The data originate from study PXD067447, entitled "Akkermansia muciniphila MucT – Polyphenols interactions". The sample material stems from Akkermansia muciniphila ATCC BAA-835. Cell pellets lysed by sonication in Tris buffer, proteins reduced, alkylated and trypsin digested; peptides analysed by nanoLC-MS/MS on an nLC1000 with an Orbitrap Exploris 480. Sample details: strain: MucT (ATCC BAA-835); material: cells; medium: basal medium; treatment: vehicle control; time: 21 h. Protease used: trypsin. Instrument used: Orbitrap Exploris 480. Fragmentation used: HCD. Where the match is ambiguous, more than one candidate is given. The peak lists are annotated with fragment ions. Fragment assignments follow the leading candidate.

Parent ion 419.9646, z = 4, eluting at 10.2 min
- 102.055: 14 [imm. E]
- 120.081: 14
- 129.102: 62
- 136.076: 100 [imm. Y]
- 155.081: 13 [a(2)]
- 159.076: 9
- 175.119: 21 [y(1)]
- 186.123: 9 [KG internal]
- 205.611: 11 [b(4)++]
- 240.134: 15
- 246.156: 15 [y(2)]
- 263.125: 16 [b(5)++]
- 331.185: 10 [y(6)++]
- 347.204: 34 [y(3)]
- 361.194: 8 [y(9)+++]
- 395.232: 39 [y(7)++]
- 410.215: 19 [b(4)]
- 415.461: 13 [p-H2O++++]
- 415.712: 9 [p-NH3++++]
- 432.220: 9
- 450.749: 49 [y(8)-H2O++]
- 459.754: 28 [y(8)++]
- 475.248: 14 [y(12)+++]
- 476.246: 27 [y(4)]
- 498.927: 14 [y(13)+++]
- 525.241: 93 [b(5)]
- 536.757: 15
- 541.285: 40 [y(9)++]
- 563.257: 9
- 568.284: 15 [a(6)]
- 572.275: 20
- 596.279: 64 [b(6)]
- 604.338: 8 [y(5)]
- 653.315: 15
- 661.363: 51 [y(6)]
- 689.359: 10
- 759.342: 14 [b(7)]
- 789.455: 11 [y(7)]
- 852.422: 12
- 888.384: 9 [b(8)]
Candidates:
#1 (pyro)-QAARDAYEKGKETAR - 0.99
Chemical formula: C70H113N23O25 | Error: +0.9 ppm | Share of listed intensity explained: 80% | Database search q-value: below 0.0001 | Source protein: Late embryogenesis abundant protein (Amuc_0882, B2UQI0) | Protein positions: 64-78 | Taxon: Akkermansia muciniphila | Residues whose order the peaks leave open: Q1-A2